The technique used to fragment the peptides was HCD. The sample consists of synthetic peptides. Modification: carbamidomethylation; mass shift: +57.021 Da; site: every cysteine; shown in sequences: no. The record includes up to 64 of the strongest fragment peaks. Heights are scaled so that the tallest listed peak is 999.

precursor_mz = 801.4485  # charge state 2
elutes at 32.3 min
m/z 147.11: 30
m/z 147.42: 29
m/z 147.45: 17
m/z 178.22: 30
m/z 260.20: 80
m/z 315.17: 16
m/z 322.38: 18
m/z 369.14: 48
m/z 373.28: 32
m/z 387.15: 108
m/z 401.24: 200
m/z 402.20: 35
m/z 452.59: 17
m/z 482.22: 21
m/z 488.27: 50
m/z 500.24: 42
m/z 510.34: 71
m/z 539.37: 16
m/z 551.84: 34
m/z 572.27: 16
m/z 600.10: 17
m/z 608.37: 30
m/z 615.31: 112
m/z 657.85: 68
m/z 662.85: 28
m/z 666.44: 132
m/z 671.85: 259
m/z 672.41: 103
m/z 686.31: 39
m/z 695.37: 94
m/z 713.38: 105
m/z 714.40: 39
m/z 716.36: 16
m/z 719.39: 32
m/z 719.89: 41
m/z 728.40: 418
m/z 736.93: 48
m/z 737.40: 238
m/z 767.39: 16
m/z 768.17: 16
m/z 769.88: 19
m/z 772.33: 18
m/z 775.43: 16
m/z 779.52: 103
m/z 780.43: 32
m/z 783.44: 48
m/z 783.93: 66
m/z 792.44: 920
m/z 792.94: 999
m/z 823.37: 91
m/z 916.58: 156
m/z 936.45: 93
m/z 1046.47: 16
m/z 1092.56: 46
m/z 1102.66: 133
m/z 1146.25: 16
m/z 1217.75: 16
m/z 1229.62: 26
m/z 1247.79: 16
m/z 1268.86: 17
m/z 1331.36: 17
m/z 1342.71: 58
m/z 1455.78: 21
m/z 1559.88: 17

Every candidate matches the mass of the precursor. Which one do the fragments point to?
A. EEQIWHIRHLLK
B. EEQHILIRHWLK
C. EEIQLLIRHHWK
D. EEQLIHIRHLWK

Which one? A, EEQIWHIRHLLK. The b and y ions that match come to 24 for A, 10 for B, 8 for C and 10 for D.

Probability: 0.99
Fragment assignments: parent-NH3^2 792.94; parent-H2O^2 792.44; b11^2 728.40; b10^2 671.85; y7 916.58; y8 1102.66; y5 666.44; b9^2 615.31; b3 387.15; y10^2 672.41; y6 779.52; b7 936.45; b6 823.37; y2 260.20; y4 510.34; b10 1342.71; b3-H2O 369.14; y11^2 736.93; b8 1092.56; b4 500.24; b11-NH3^2 719.89; b5 686.31; y8^2 551.84; y3 373.28; b11-H2O^2 719.39; y1 147.11; y9^2 608.37; b10-H2O^2 662.85; b9 1229.62; b11 1455.78; b4-H2O 482.22